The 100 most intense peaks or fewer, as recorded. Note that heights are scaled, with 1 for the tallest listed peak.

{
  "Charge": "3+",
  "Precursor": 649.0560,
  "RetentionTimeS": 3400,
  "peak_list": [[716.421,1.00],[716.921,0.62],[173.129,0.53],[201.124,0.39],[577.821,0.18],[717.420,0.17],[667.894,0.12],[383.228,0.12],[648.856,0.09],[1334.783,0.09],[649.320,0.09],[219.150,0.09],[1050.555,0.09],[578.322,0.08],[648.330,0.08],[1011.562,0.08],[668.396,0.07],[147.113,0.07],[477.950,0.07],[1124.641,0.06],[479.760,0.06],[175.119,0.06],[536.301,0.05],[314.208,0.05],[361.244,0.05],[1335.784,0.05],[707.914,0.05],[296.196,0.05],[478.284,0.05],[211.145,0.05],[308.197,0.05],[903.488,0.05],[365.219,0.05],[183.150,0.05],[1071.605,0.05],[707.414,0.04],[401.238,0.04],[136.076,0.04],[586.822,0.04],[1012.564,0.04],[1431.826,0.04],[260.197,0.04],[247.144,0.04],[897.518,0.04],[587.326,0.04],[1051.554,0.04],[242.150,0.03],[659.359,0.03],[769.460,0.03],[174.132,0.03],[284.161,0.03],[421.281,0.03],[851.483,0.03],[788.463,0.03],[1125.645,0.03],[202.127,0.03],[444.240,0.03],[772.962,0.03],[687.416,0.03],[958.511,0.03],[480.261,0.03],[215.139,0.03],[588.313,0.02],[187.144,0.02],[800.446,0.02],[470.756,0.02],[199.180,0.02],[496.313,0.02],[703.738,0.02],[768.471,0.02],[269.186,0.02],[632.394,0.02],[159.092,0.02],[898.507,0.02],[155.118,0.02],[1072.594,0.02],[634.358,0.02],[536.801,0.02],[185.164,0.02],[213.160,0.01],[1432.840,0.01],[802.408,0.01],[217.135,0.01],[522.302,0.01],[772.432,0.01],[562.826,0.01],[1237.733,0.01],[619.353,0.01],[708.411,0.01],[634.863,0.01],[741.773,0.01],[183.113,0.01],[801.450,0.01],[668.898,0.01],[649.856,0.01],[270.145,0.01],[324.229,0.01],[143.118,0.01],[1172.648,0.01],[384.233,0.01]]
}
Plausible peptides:
1) TVLSLPPIINGAHSAITLK | 99%
Mods: none | Calculated monoisotopic mass: 1944.1408 Da | Backbone bonds with an ion: 14 of 18 | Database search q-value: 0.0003 | Neutral mass: 1944.146 Da | Stretches of unproven order: T1-V2, G11-A12, S14-I16
Marked peaks:
716.421: y(14)++
716.921: y(14)++ M+1
173.129: a(2)+
201.124: b(2)+
717.420: y(14)++ M+2
667.894: y(13)++
383.228: b(4)-H2O+
1334.783: y(13)+
1011.562: y(10)+
668.396: y(13)++ M+1
147.113: y(1)+
1124.641: y(11)+
314.208: b(3)+
361.244: y(3)+
1335.784: y(13)+ M+1
707.914: y(14)-NH3++
296.196: b(3)-H2O+
211.145: internal-LP
308.197: internal-LPP
183.150: internal-LP-CO
707.414: y(14)-H2O++
401.238: b(4)+
1012.564: y(10)+ M+1
1431.826: y(14)+
260.197: y(2)+
897.518: y(9)+
769.460: y(7)+
174.132: a(2)+ M+1
421.281: internal-LPPI
1125.645: y(11)+ M+1
202.127: b(2)+ M+1
772.962: y(15)++
215.139: internal-IT
187.144: internal-IT-CO
496.313: b(5)-H2O+
632.394: y(6)+
185.164: internal-VL-CO
213.160: internal-VL
1432.840: y(14)+ M+1
562.826: y(11)++
1237.733: y(12)+
708.411: y(14)-NH3++ M+1
183.113: b(2)-H2O+
668.898: y(13)++ M+2
324.229: internal-PII
384.233: b(4)-H2O+ M+1

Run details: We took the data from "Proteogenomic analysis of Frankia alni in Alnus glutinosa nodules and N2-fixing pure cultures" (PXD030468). Experimental condition: organism: Frankia alni; strain: ACN14a. Proteolytic enzyme: trypsin. Instrument for these spectra: Q Exactive HF.